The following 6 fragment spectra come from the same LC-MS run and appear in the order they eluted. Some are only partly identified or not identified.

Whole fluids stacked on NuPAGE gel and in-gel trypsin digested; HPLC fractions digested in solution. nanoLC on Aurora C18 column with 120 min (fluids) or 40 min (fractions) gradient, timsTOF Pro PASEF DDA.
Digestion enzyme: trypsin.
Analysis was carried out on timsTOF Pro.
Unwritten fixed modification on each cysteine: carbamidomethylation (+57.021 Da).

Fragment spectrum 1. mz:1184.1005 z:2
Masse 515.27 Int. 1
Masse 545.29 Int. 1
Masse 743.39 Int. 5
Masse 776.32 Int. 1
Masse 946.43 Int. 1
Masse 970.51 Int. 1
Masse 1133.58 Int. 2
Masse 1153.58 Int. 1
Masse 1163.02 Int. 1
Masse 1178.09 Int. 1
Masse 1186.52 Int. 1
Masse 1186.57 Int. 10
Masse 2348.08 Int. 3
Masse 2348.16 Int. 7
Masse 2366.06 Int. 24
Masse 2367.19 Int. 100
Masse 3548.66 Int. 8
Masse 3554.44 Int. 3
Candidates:
1) GSACVSVQVAQFYNIPTPTEAK: 60%
Annotated peaks:
Masse 515.27 Int. 1 = n/a
Masse 545.29 Int. 1 = y(5)+
Masse 743.39 Int. 5 = y(7)+
Masse 776.32 Int. 1 = n/a
Masse 946.43 Int. 1 = n/a
Masse 970.51 Int. 1 = y(9)+
Masse 1133.58 Int. 2 = y(10)+
Masse 1153.58 Int. 1 = n/a
Masse 1163.02 Int. 1 = n/a
Masse 1178.09 Int. 1 = n/a
Masse 1186.52 Int. 1 = n/a
Masse 1186.57 Int. 10 = n/a
Masse 2348.08 Int. 3 = n/a
Masse 2348.16 Int. 7 = n/a
Masse 2366.06 Int. 24 = n/a
Masse 2367.19 Int. 100 = n/a
Masse 3548.66 Int. 8 = n/a
Masse 3554.44 Int. 3 = n/a

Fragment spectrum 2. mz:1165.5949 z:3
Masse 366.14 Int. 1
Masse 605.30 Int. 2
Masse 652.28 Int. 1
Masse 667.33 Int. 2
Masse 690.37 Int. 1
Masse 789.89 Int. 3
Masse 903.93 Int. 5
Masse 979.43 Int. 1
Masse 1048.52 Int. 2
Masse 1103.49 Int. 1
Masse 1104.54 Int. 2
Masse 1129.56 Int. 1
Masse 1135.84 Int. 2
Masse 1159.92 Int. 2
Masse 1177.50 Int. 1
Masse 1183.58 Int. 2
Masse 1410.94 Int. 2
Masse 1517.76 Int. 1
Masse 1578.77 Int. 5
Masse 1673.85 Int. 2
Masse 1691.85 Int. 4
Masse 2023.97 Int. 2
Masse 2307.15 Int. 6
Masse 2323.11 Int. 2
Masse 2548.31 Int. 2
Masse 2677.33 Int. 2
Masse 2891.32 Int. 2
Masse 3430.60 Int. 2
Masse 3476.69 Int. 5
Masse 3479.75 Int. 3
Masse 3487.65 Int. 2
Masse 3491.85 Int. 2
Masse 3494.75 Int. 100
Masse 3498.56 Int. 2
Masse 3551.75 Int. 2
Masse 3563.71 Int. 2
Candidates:
1) NIIIHHEYNAQNYANDIALVQLEELNLSDK: 60%
Annotated peaks:
Masse 366.14 Int. 1 = n/a
Masse 605.30 Int. 2 = n/a
Masse 652.28 Int. 1 = n/a
Masse 667.33 Int. 2 = b(11)++
Masse 690.37 Int. 1 = n/a
Masse 789.89 Int. 3 = n/a
Masse 903.93 Int. 5 = n/a
Masse 979.43 Int. 1 = n/a
Masse 1048.52 Int. 2 = n/a
Masse 1103.49 Int. 1 = n/a
Masse 1104.54 Int. 2 = b(19)++
Masse 1129.56 Int. 1 = n/a
Masse 1135.84 Int. 2 = n/a
Masse 1159.92 Int. 2 = precursor-NH3+++
Masse 1177.50 Int. 1 = n/a
Masse 1183.58 Int. 2 = n/a
Masse 1410.94 Int. 2 = n/a
Masse 1517.76 Int. 1 = n/a
Masse 1578.77 Int. 5 = n/a
Masse 1673.85 Int. 2 = n/a
Masse 1691.85 Int. 4 = n/a
Masse 2023.97 Int. 2 = b(17)+
Masse 2307.15 Int. 6 = b(20)+
Masse 2323.11 Int. 2 = n/a
Masse 2548.31 Int. 2 = b(22)+
Masse 2677.33 Int. 2 = b(23)+
Masse 2891.32 Int. 2 = n/a
Masse 3430.60 Int. 2 = n/a
Masse 3476.69 Int. 5 = n/a
Masse 3479.75 Int. 3 = n/a
Masse 3487.65 Int. 2 = n/a
Masse 3491.85 Int. 2 = n/a
Masse 3494.75 Int. 100 = precursor+
Masse 3498.56 Int. 2 = n/a
Masse 3551.75 Int. 2 = n/a
Masse 3563.71 Int. 2 = n/a

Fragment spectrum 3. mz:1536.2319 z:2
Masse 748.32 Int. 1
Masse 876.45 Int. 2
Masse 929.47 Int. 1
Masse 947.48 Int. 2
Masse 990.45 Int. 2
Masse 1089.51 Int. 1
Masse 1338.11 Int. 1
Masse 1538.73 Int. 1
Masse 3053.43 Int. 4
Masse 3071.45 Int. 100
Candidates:
1) VVTVDTNFAPFDQQYGSIVLEDSQENR: 60%
Annotated peaks:
Masse 748.32 Int. 1 = y(6)+
Masse 876.45 Int. 2 = b(8)+
Masse 929.47 Int. 1 = b(9)-H2O+
Masse 947.48 Int. 2 = b(9)+
Masse 990.45 Int. 2 = y(8)+
Masse 1089.51 Int. 1 = y(9)+
Masse 1338.11 Int. 1 = n/a
Masse 1538.73 Int. 1 = n/a
Masse 3053.43 Int. 4 = n/a
Masse 3071.45 Int. 100 = precursor+

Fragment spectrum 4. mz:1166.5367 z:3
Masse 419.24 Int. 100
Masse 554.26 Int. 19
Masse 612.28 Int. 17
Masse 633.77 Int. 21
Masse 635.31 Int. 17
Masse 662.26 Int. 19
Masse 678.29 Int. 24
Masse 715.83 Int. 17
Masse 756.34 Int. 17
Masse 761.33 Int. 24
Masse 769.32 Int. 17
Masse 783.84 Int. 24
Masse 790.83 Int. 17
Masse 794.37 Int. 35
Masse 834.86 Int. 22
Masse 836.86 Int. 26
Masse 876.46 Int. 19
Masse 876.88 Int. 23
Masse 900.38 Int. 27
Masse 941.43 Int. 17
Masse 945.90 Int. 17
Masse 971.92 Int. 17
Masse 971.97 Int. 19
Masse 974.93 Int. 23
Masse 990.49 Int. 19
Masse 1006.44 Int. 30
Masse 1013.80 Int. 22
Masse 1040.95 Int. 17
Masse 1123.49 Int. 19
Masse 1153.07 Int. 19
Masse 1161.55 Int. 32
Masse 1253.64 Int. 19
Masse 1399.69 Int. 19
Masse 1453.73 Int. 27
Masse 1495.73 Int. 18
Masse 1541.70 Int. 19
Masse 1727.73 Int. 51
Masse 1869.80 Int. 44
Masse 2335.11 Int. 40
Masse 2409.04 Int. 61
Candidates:
1) AFYLDTYHNPWMMGAAASAFYVNDAATVFPR: 90%
Annotated peaks:
Masse 419.24 Int. 100 = y(3)+
Masse 554.26 Int. 19 = n/a
Masse 612.28 Int. 17 = n/a
Masse 633.77 Int. 21 = n/a
Masse 635.31 Int. 17 = n/a
Masse 662.26 Int. 19 = n/a
Masse 678.29 Int. 24 = n/a
Masse 715.83 Int. 17 = n/a
Masse 756.34 Int. 17 = n/a
Masse 761.33 Int. 24 = b(12)-H2O++
Masse 769.32 Int. 17 = n/a
Masse 783.84 Int. 24 = n/a
Masse 790.83 Int. 17 = n/a
Masse 794.37 Int. 35 = n/a
Masse 834.86 Int. 22 = n/a
Masse 836.86 Int. 26 = n/a
Masse 876.46 Int. 19 = n/a
Masse 876.88 Int. 23 = n/a
Masse 900.38 Int. 27 = n/a
Masse 941.43 Int. 17 = n/a
Masse 945.90 Int. 17 = n/a
Masse 971.92 Int. 17 = n/a
Masse 971.97 Int. 19 = n/a
Masse 974.93 Int. 23 = n/a
Masse 990.49 Int. 19 = y(9)+
Masse 1006.44 Int. 30 = n/a
Masse 1013.80 Int. 22 = n/a
Masse 1040.95 Int. 17 = b(19)-H2O++
Masse 1123.49 Int. 19 = b(20)++
Masse 1153.07 Int. 19 = n/a
Masse 1161.55 Int. 32 = n/a
Masse 1253.64 Int. 19 = n/a
Masse 1399.69 Int. 19 = y(12)+
Masse 1453.73 Int. 27 = n/a
Masse 1495.73 Int. 18 = n/a
Masse 1541.70 Int. 19 = n/a
Masse 1727.73 Int. 51 = b(14)+
Masse 1869.80 Int. 44 = b(16)+
Masse 2335.11 Int. 40 = n/a
Masse 2409.04 Int. 61 = b(21)+

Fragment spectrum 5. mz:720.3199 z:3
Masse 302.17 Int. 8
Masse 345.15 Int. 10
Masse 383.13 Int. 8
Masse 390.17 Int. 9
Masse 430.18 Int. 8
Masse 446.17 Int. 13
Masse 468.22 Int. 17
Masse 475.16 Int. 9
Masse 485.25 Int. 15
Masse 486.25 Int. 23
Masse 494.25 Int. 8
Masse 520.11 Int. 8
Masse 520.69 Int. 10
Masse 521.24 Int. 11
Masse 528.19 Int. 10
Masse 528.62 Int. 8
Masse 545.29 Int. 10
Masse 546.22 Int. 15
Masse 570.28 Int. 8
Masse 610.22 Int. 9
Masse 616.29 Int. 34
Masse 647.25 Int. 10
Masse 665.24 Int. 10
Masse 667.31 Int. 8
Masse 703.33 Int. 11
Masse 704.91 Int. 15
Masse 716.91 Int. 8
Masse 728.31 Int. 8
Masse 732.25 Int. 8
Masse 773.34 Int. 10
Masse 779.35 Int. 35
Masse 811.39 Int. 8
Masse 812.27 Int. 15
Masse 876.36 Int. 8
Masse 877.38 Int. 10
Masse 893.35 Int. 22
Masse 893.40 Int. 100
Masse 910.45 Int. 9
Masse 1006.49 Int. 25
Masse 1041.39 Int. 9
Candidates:
1) DLDSDTVM[Oxidation]M[Oxidation]LINYMYFR: 90%
Annotated peaks:
Masse 302.17 Int. 8 = n/a
Masse 345.15 Int. 10 = n/a
Masse 383.13 Int. 8 = n/a
Masse 390.17 Int. 9 = n/a
Masse 430.18 Int. 8 = n/a
Masse 446.17 Int. 13 = n/a
Masse 468.22 Int. 17 = y(3)-NH3+
Masse 475.16 Int. 9 = n/a
Masse 485.25 Int. 15 = y(3)+
Masse 486.25 Int. 23 = n/a
Masse 494.25 Int. 8 = n/a
Masse 520.11 Int. 8 = n/a
Masse 520.69 Int. 10 = n/a
Masse 521.24 Int. 11 = M[Oxidation]M[Oxidation]LI internal
Masse 528.19 Int. 10 = b(5)-H2O+
Masse 528.62 Int. 8 = n/a
Masse 545.29 Int. 10 = n/a
Masse 546.22 Int. 15 = n/a
Masse 570.28 Int. 8 = n/a
Masse 610.22 Int. 9 = n/a
Masse 616.29 Int. 34 = y(4)+
Masse 647.25 Int. 10 = b(6)+
Masse 665.24 Int. 10 = n/a
Masse 667.31 Int. 8 = n/a
Masse 703.33 Int. 11 = n/a
Masse 704.91 Int. 15 = n/a
Masse 716.91 Int. 8 = n/a
Masse 728.31 Int. 8 = b(7)-H2O+
Masse 732.25 Int. 8 = n/a
Masse 773.34 Int. 10 = n/a
Masse 779.35 Int. 35 = y(5)+
Masse 811.39 Int. 8 = n/a
Masse 812.27 Int. 15 = n/a
Masse 876.36 Int. 8 = y(6)-NH3+
Masse 877.38 Int. 10 = n/a
Masse 893.35 Int. 22 = b(8)+
Masse 893.40 Int. 100 = y(6)+
Masse 910.45 Int. 9 = n/a
Masse 1006.49 Int. 25 = y(7)+
Masse 1041.39 Int. 9 = n/a

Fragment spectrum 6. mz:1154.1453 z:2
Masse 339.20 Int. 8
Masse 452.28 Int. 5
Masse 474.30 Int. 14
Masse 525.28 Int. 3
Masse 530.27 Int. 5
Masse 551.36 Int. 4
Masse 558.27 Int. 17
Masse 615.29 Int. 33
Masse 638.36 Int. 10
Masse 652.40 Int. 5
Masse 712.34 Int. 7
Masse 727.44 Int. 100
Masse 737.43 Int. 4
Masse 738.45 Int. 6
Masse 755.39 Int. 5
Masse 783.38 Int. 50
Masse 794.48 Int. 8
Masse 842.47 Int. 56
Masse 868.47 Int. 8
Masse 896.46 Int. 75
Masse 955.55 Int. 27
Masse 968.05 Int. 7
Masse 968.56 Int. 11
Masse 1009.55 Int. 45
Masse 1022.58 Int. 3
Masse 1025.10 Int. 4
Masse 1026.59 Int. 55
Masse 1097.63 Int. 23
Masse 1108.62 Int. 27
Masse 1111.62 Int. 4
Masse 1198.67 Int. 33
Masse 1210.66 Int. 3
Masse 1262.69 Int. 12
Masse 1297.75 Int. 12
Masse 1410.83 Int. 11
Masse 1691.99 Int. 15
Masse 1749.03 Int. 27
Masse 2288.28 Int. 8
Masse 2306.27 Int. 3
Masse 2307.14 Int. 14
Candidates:
1) [Gln->pyro-Glu]-QFLWGPALLVTAALDPVRTQK: 90%
Annotated peaks:
Masse 339.20 Int. 8 = n/a
Masse 452.28 Int. 5 = n/a
Masse 474.30 Int. 14 = n/a
Masse 525.28 Int. 3 = n/a
Masse 530.27 Int. 5 = a(4)+
Masse 551.36 Int. 4 = n/a
Masse 558.27 Int. 17 = b(4)+
Masse 615.29 Int. 33 = b(5)+
Masse 638.36 Int. 10 = n/a
Masse 652.40 Int. 5 = n/a
Masse 712.34 Int. 7 = b(6)+
Masse 727.44 Int. 100 = n/a
Masse 737.43 Int. 4 = n/a
Masse 738.45 Int. 6 = n/a
Masse 755.39 Int. 5 = a(7)+
Masse 783.38 Int. 50 = b(7)+
Masse 794.48 Int. 8 = n/a
Masse 842.47 Int. 56 = n/a
Masse 868.47 Int. 8 = a(8)+
Masse 896.46 Int. 75 = b(8)+
Masse 955.55 Int. 27 = n/a
Masse 968.05 Int. 7 = n/a
Masse 968.56 Int. 11 = y(18)++
Masse 1009.55 Int. 45 = b(9)+
Masse 1022.58 Int. 3 = n/a
Masse 1025.10 Int. 4 = y(19)++
Masse 1026.59 Int. 55 = n/a
Masse 1097.63 Int. 23 = n/a
Masse 1108.62 Int. 27 = b(10)+
Masse 1111.62 Int. 4 = n/a
Masse 1198.67 Int. 33 = n/a
Masse 1210.66 Int. 3 = n/a
Masse 1262.69 Int. 12 = b(12)-H2O+
Masse 1297.75 Int. 12 = n/a
Masse 1410.83 Int. 11 = n/a
Masse 1691.99 Int. 15 = n/a
Masse 1749.03 Int. 27 = n/a
Masse 2288.28 Int. 8 = n/a
Masse 2306.27 Int. 3 = n/a
Masse 2307.14 Int. 14 = n/a